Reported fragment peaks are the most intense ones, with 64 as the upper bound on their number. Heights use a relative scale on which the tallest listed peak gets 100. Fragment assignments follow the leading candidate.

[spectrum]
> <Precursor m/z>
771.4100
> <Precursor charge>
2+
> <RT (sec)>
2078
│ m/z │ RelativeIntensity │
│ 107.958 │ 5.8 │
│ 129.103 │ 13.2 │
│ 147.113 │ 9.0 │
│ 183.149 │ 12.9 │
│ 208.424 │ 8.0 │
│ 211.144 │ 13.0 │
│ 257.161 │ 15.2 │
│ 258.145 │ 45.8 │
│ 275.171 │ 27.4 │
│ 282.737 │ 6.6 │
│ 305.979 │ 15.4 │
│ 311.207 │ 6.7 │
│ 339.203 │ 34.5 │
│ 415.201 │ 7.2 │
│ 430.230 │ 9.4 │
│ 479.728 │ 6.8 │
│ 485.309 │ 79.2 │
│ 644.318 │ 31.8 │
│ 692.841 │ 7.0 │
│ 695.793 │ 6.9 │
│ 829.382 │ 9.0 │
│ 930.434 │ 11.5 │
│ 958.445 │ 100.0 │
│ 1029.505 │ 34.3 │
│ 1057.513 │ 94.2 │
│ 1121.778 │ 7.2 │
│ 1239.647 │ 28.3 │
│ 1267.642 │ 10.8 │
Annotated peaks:
- y1, 147.113
- y2, 275.171
- y4, 485.309
- b3, 430.230
- b5, 644.318
- b7, 829.382
- b7++, 415.201
- b8, 958.445
- b8++, 479.728
- b9, 1057.513
- b11, 1267.642
- y1-H2O, 129.103
- y2-H2O, 257.161
- y2-NH3, 258.145
- a11, 1239.647
- int. PI-CO, 183.149
- int. PI, 211.144
- int. PIQ, 339.203
Rank 1: (carb)-RVMVDANEVPIQK
Certainty: likely
Neutral mass: 1540.805 Da

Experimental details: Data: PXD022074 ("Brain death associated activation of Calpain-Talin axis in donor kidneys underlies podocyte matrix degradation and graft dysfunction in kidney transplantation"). Sample: Homo sapiens. Conditions of this sample: run type: fraction series; material: kidney cortex biopsy, pooled; fraction: gel slice 14. Digestion was done with trypsin. Instrument: Q Exactive HF.